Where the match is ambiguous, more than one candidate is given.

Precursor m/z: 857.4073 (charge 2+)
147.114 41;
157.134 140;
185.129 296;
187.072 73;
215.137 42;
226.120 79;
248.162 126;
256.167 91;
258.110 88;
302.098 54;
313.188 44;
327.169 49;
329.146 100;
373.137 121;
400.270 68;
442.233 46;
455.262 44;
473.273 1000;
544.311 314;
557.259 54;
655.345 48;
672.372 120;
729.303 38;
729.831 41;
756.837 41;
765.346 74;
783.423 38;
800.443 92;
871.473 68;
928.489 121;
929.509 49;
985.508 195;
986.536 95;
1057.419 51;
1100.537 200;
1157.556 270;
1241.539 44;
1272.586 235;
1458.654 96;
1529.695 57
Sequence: IAAGEDGN(deam)GGAQQAPQTK
Match confidence: high
Runners-up: none
Molecular formula: C69H112N22O29 | Calculated mass: 1712.7966 Da | Precursor neutral mass: 1712.800 Da | Residues whose order the peaks leave open: I1-A2, A11-Q12, P15-Q16
Assignments: 147.114 (y1), 157.134 (a2), 185.129 (b2), 187.072 (internal GE), 226.120 (internal PQ), 248.162 (y2), 256.167 (b3), 258.110 (internal AGE), 302.098 (internal GED), 313.188 (b4), 327.169 (internal PQT), 329.146 (internal AAGE), 373.137 (internal AGED), 442.233 (b5), 455.262 (y4-H2O), 473.273 (y4), 544.311 (y5), 557.259 (b6), 655.345 (y6-NH3), 672.372 (y6), 729.303 (b8), 729.831 (y15++), 756.837 (y16-NH3++), 765.346 (y16++), 871.473 (y8), 928.489 (y9), 985.508 (y10), 1100.537 (y11), 1157.556 (y12), 1241.539 (b14), 1272.586 (y13), 1458.654 (y15), 1529.695 (y16)

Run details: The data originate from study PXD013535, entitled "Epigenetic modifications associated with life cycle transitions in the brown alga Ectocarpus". The sample was taken from Ectocarpus siliculosus. Experimental condition: strain: Ec32; material: histones from isolated nuclei; extract: acid-extracted histones, SDS-PAGE gel band, protease digest. Cleavage enzyme: trypsin. Fragment spectra were generated by HCD and measured on Q Exactive HF-X.